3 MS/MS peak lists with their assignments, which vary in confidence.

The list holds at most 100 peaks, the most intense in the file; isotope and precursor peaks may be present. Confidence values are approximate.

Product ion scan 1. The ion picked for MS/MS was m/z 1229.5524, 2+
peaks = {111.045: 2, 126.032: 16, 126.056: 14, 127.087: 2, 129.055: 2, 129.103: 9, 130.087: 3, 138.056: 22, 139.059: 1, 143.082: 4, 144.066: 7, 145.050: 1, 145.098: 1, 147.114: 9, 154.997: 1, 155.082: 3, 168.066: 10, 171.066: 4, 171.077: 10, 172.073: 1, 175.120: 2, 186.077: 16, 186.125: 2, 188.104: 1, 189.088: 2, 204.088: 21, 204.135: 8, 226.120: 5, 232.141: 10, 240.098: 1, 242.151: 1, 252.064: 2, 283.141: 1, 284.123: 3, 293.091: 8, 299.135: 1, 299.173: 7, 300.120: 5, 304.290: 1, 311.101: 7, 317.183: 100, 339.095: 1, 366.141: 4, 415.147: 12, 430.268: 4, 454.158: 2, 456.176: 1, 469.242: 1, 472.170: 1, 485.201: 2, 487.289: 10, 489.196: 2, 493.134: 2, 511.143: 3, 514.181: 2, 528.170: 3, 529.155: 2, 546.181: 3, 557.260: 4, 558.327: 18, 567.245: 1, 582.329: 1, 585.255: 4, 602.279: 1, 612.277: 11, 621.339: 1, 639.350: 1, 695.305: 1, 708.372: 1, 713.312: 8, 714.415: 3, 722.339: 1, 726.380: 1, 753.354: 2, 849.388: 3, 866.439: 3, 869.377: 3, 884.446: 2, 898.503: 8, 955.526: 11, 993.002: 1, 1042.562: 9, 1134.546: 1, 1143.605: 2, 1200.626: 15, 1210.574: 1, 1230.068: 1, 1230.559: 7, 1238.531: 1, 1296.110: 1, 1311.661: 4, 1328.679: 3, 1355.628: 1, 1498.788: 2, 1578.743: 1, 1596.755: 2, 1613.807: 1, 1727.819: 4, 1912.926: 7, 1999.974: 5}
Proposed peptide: NGDDGSP(+15.99)GEDGLQGTSGPSGVAGLP(+15.99)GK (confidence 70%)
Interpreted peaks:
| m/z | ion |
|---|---|
| 127.09 | internal-GP-CO |
| 129.10 | y1-H2O |
| 130.09 | y1-NH3 |
| 143.08 | internal-P(+15.99)G-CO |
| 147.11 | y1 |
| 155.08 | internal-GP |
| 171.08 | internal-P(+15.99)G |
| 172.07 | b2 |
| 186.13 | y2-H2O |
| 189.09 | internal-TS |
| 204.14 | y2 |
| 242.15 | internal-LQ |
| 299.14 | internal-GPSG |
| 299.17 | y3-H2O |
| 300.12 | internal-P(+15.99)GE |
| 317.18 | y3 |
| 415.15 | internal-P(+15.99)GED |
| 430.27 | y4 |
| 469.24 | internal-PSGVAG |
| 472.17 | internal-P(+15.99)GEDG |
| 487.29 | y5 |
| 528.17 | b6-H2O |
| 529.16 | b6-NH3 |
| 546.18 | b6 |
| 558.33 | y6 |
| 585.26 | internal-P(+15.99)GEDGL |
| 714.42 | y8 |
| 898.50 | y10 |
| 955.53 | y11 |
| 1042.56 | y12 |
| 1143.61 | y13 |
| 1200.63 | y14 |
| 1311.66 | y15-NH3 |
| 1328.68 | y15 |
| 1498.79 | y17 |
| 1613.81 | y18 |
| 1912.93 | y21 |
| 1999.97 | y22 |

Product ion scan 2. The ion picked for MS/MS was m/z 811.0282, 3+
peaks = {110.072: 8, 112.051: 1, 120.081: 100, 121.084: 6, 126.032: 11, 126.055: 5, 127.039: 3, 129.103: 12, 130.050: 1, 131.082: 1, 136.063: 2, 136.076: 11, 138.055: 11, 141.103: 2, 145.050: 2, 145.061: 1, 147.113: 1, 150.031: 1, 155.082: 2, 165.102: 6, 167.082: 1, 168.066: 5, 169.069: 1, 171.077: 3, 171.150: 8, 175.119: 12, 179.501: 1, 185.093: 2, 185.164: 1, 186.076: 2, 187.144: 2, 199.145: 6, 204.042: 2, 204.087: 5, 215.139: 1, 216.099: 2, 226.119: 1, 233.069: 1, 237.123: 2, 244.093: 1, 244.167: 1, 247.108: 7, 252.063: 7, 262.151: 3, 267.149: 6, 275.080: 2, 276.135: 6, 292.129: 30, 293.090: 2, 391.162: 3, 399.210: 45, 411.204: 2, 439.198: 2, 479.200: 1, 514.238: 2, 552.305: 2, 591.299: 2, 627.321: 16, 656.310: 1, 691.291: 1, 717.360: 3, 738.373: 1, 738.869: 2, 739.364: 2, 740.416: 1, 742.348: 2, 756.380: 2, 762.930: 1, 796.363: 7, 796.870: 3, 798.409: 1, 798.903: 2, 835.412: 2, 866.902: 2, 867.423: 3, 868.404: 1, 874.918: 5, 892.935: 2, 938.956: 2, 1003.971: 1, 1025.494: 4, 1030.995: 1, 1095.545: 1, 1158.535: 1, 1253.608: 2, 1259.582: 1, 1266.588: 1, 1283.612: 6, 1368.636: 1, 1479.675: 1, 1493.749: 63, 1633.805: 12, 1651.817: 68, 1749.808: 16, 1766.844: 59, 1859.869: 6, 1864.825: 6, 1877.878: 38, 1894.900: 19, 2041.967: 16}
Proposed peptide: SGFFQDGTPLTGSRAS(+79.97)DLDHSR (confidence 50%); else SGFFQDGTPLTGS(+79.97)RASDLDHSR (confidence 30%); else SGFFQDGTPLT(+79.97)GSRASDLDHSR (confidence 20%)
These differ only in where the modification sits.
Interpreted peaks (first sequence):
| m/z | ion |
|---|---|
| 110.07 | imm H |
| 120.08 | imm F |
| 121.08 | imm F isotope |
| 145.06 | b2 |
| 175.12 | y1 |
| 187.14 | internal-LT-CO |
| 215.14 | internal-LT |
| 216.10 | internal-QD-CO |
| 244.09 | internal-QD |
| 262.15 | y2 |
| 276.14 | internal-FQ |
| 292.13 | b3 |
| 391.16 | internal-FQD |
| 399.21 | y3 |
| 411.20 | a4 |
| 439.20 | b4 |
| 514.24 | y4 |
| 627.32 | y5 |
| 691.29 | y12++ |
| 742.35 | y6 |
| 796.36 | y14++ |
| 796.87 | y14++ isotope |
| 1283.61 | y12-H3PO4 |
| 1493.75 | y14-H3PO4 |
| 1651.82 | y16-H3PO4 |
| 1749.81 | y16 |
| 1766.84 | y17-H3PO4 |
| 1864.83 | y17 |
| 1894.90 | y18-H3PO4 |
| 2041.97 | y19-H3PO4 |

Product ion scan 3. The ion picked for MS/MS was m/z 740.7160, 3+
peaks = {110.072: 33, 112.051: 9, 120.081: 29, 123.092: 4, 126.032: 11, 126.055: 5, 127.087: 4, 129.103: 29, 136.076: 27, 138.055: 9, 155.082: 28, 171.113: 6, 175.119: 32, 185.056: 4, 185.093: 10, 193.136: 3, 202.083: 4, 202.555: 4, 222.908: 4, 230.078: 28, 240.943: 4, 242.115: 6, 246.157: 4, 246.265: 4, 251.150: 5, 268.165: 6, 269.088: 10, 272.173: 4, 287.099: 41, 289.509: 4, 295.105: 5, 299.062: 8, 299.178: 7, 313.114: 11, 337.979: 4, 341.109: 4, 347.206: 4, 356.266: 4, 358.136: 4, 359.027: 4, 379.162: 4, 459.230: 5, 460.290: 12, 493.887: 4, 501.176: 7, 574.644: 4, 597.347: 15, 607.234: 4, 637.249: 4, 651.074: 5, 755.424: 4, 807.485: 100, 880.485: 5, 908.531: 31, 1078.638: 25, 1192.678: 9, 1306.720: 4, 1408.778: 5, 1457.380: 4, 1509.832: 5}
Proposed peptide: DNGASPGITTNNGLTPLHLTAR (confidence 99%)
Modified residues: none | Termini: one end was not made by the enzyme
Interpreted peaks:
| m/z | ion |
|---|---|
| 110.07 | imm H |
| 127.09 | internal-PG-CO |
| 155.08 | internal-PG |
| 171.11 | internal-GI |
| 175.12 | y1 |
| 185.09 | internal-SP |
| 202.08 | a2 |
| 230.08 | b2 |
| 242.12 | internal-SPG |
| 246.16 | y2 |
| 251.15 | internal-LH |
| 268.17 | internal-PGI |
| 269.09 | b3-H2O |
| 287.10 | b3 |
| 299.18 | y5++ |
| 341.11 | b4-NH3 |
| 347.21 | y3 |
| 358.14 | b4 |
| 460.29 | y4 |
| 597.35 | y5 |
| 807.49 | y7 |
| 908.53 | y8 |
| 1078.64 | y10 |
| 1192.68 | y11 |
| 1306.72 | y12 |

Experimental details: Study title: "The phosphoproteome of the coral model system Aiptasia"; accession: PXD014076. The origin of the sample is Exaiptasia diaphana. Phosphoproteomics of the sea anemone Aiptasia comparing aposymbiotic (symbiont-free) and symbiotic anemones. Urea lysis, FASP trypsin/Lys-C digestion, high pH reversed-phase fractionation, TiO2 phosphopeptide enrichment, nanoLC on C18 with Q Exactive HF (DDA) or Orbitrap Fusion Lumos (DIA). The digest was prepared with trypsin. Fragment peaks have been charge-reduced to 1+ wherever their charge could be determined.